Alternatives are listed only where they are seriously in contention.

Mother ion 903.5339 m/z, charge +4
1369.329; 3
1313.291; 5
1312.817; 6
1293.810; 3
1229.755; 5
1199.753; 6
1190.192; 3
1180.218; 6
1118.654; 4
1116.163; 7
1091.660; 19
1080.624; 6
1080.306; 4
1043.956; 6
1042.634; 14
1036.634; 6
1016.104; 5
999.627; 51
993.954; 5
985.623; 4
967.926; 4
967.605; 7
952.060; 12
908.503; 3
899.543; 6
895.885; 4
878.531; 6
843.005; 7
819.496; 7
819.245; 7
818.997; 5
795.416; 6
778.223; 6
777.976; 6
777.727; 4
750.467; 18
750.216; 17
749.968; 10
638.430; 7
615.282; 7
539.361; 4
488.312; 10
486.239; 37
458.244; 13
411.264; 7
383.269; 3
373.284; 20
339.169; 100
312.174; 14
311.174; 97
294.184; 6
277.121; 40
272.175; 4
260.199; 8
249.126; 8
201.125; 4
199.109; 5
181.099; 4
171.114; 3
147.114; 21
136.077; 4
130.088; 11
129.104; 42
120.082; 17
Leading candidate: [Gln->pyro-Glu]-QAGVFEPTIVKVKSLKFATEAAITILRIDDLIK - very high
Elemental formula: C168H280N40O47; Calculated mass: 3610.0750 Da; Mass error: +8.7 ppm; Matched intensity: 78%; Protein match: T-complex protein 1 subunit alpha (TCP1, P17987); Organism: Homo sapiens; Neutral mass: 3610.106 Da
Fragment assignments:
1369.329; 3 = unknown
1313.291; 5 = unknown
1312.817; 6 = y11
1293.810; 3 = y23^2
1229.755; 5 = y22^2
1199.753; 6 = y10
1190.192; 3 = unknown
1180.218; 6 = y21^2
1118.654; 4 = unknown
1116.163; 7 = y20^2
1091.660; 19 = y29^3
1080.624; 6 = unknown
1080.306; 4 = unknown
1043.956; 6 = unknown
1042.634; 14 = y28^3
1036.634; 6 = unknown
1016.104; 5 = y18^2
999.627; 51 = y27^3
993.954; 5 = unknown
985.623; 4 = y8
967.926; 4 = unknown
967.605; 7 = y8-H2O
952.060; 12 = y17^2
908.503; 3 = unknown
899.543; 6 = unknown
895.885; 4 = y24^3
878.531; 6 = y16^2
843.005; 7 = y15^2
819.496; 7 = unknown
819.245; 7 = unknown
818.997; 5 = unknown
795.416; 6 = unknown
778.223; 6 = unknown
777.976; 6 = unknown
777.727; 4 = unknown
750.467; 18 = unknown
750.216; 17 = unknown
749.968; 10 = unknown
638.430; 7 = internal PTIVKV
615.282; 7 = b6
539.361; 4 = internal PTIVK
488.312; 10 = y4
486.239; 37 = b5
458.244; 13 = a5
411.264; 7 = internal PTIV
383.269; 3 = unknown
373.284; 20 = y3
339.169; 100 = b4
312.174; 14 = unknown
311.174; 97 = a4
294.184; 6 = unknown
277.121; 40 = internal FE
272.175; 4 = unknown
260.199; 8 = y2
249.126; 8 = internal FE-CO
201.125; 4 = internal SL
199.109; 5 = internal PT
181.099; 4 = internal PT-H2O
171.114; 3 = internal PT-CO
147.114; 21 = y1
136.077; 4 = unknown
130.088; 11 = y1-NH3
129.104; 42 = y1-H2O
120.082; 17 = Imm-F

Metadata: Sample source (organism): Homo sapiens. Protease: trypsin. Fragmentation was done with HCD.